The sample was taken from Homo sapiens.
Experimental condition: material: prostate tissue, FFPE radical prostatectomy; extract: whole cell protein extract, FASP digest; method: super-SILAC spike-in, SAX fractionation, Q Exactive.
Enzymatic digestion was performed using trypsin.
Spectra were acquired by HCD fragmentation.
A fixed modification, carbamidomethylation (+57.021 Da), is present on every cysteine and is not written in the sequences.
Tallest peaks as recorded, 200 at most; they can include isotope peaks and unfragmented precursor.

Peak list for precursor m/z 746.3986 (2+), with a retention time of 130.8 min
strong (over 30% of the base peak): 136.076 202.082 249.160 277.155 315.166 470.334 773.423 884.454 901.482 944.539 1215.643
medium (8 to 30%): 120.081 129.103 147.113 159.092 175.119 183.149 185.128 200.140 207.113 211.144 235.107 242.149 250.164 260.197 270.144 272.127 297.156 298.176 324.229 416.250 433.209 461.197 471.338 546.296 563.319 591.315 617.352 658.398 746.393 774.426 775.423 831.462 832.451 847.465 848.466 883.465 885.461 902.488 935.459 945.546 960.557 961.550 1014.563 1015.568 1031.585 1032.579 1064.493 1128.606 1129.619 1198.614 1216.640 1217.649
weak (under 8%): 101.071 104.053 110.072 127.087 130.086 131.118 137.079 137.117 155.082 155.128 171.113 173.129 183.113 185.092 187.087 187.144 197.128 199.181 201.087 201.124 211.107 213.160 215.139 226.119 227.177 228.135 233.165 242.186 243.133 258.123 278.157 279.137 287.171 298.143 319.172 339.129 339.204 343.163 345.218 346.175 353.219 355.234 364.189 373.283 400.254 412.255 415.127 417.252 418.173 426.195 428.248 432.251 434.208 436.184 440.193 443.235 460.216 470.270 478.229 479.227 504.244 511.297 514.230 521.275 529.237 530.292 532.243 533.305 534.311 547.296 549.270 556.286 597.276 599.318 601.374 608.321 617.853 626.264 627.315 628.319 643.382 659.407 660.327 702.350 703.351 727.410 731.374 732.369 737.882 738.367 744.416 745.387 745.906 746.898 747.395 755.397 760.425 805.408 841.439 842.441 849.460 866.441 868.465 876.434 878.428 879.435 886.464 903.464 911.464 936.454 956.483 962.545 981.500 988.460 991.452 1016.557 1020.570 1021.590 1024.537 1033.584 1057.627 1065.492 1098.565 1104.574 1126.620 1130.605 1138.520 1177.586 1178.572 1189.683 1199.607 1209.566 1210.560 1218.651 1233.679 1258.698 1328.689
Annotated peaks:
y1 +K	147.113
y2 +L	260.197
y3 +L	373.283
y4 +P	470.334
y5 +M	601.374
y6 +G	658.398
y7 +N(+0.98)	773.423
y8 +Q	901.482
y9 +L	1014.563
y10 +N	1128.606
y11 +S	1215.643
y11^2+	608.321
b2 +YL	277.155
b3 +S	364.189
b4 +N	478.229
b5 +L	591.315
y1-18	129.103
y1-17	130.086
y2-18	242.186
y8-17	884.454
y11-17	1198.614
y11-18^2+	599.318
b3-18	346.175
b4-18	460.216
b6-17	702.350
a2	249.160
a5	563.319
precursor-17^2+	737.882
internal LS-28	173.129
internal LS-18	183.113
internal PL-28	183.149
internal LL-28	199.181
internal NL-28	200.140
internal LS	201.124
internal SN	202.082
internal PL	211.144
internal LL	227.177
internal NL	228.135
internal LQ	242.149
internal LSN-18	297.156
internal LSN	315.166
internal PLL	324.229
internal LSNL	428.248
immonium Q	101.071
immonium M	104.053
immonium Y	136.076
immonium Y 13C	137.079
a2 13C	250.164
b2 13C	278.157
y4 13C	471.338
y6 13C	659.407
b6-17 13C	703.351
y7 13C	774.426
y7 13C2	775.423
y8-17 13C	885.461
y8-17 13C2	886.464
y8 13C	902.488
y9 13C	1015.568
y10 13C	1129.619
y11-17 13C	1199.607
y11 13C	1216.640
y11 13C2	1217.649
y11 13C3	1218.651
Likeliest peptide: YLSNLQN(+0.98)GMPLLK, near certain, 99%
Cleavages seen: 11 of 12
Taxon: Homo sapiens